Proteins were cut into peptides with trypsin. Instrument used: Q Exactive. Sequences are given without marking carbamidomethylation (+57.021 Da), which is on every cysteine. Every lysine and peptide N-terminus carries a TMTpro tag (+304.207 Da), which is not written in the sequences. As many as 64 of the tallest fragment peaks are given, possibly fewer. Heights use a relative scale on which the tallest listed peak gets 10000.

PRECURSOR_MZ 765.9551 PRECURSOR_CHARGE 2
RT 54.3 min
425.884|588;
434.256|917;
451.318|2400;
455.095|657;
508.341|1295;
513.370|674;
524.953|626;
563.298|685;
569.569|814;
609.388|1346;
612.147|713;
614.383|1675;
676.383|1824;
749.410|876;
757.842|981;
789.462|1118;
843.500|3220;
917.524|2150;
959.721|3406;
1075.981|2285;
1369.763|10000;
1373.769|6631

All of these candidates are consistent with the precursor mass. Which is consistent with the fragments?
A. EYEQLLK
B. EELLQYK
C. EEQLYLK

Answer: B
Ion matches (b and y): 2 for A, 7 for B and 3 for C.

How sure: near certain, 99%
What each peak is:
451.32: y1
614.38: y2
434.26: b1
563.30: b2
676.38: b3
789.46: b4
917.52: b5